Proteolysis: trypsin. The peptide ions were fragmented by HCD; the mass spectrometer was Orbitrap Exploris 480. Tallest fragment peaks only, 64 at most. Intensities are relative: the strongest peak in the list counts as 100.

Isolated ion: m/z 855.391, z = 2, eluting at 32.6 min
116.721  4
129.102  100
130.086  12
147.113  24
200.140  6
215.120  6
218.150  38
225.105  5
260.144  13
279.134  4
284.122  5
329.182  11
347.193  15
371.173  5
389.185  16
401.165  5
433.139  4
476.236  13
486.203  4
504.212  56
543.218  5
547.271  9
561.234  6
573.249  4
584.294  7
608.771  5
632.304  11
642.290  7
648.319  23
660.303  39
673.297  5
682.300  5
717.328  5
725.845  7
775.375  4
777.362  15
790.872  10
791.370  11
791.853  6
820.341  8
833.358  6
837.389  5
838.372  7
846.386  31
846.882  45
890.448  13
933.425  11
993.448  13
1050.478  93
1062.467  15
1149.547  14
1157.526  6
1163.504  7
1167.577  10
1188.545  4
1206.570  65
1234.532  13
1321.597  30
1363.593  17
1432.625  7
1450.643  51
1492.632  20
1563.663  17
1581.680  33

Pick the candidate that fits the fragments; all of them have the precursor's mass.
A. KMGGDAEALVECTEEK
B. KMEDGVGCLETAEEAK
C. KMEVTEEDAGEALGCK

B, i.e. KMEDGVGCLETAEEAK. Matched b and y ions per candidate: 5 for A, 30 for B and 8 for C.

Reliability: 0.99
Ion assignments: 147.113 y1, 218.150 y2, 347.193 y3, 476.236 y4, 547.271 y5, 648.319 y6, 777.362 y7, 890.448 y8, 993.448 y9, 1050.478 y10, 1149.547 y11, 1206.570 y12, 1321.597 y13, 1450.643 y14, 1581.680 y15, 260.144 b2, 389.185 b3, 504.212 b4, 561.234 b5, 660.303 b6, 717.328 b7, 820.341 b8, 933.425 b9, 1062.467 b10, 1163.504 b11, 1234.532 b12, 1363.593 b13, 682.300 b13(2+), 1492.632 b14, 1563.663 b15, 129.102 y1-H2O, 130.086 y1-NH3, 200.140 y2-H2O, 329.182 y3-H2O, 1188.545 y12-H2O, 1432.625 y14-H2O, 371.173 b3-H2O, 486.203 b4-H2O, 543.218 b5-H2O, 642.290 b6-H2O, 573.249 b11-H2O(2+), 608.771 b12-H2O(2+), 673.297 b13-H2O(2+), 632.304 a6, 846.386 precursor-H2O(2+), 846.882 precursor-NH3(2+), 401.165 int EDGV, 433.139 int MEDG